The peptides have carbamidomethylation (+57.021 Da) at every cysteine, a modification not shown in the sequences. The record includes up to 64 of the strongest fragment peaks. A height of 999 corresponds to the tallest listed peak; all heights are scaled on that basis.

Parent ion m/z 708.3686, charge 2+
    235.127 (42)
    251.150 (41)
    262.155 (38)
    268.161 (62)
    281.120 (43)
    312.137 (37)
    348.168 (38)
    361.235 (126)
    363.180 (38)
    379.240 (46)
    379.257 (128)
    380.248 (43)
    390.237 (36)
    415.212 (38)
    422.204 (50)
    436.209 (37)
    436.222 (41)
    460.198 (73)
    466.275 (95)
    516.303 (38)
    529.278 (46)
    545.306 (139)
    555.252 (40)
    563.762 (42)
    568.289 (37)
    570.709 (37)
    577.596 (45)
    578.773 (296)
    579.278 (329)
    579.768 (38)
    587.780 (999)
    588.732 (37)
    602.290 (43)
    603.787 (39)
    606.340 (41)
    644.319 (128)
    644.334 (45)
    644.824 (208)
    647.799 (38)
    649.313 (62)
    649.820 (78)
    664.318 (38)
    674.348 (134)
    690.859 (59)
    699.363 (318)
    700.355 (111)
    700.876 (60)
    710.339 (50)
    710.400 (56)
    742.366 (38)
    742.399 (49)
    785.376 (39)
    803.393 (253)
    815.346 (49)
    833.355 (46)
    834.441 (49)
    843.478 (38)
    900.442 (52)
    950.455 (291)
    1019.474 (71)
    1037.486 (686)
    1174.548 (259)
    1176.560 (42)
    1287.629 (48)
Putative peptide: KLHSFEEQLER
Est. probability: 0.99
Close rivals: none found
Chemical formula: C62H98N18O20
Calculated mass: 1414.7205 Da
Precursor mass error: +1.5 ppm
Intensity explained: 66%
Cleavages seen: 7 of 10
What each peak is: 251.15 = int LH, 361.24 = b_3-H2O, 363.18 = b_6-NH3 2+, 379.24 = b_3, 436.22 = b_7 2+, 466.28 = b_4, 545.31 = y_4, 578.77 = y_9-H2O 2+, 579.28 = y_9-H2O 2+ isotope, 587.78 = y_9 2+, 644.32 = y_10 2+, 674.35 = y_5, 699.36 = p-H2O 2+, 742.40 = b_6, 785.38 = y_6-H2O, 803.39 = y_6, 950.46 = y_7, 1019.47 = y_8-H2O, 1037.49 = y_8, 1174.55 = y_9, 1287.63 = y_10

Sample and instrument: Origin (species): Adineta vaga. Recorded for this sample: material: whole animal soluble protein extract. The proteins underwent trypsin digestion. The instrument in this experiment was timsTOF Pro.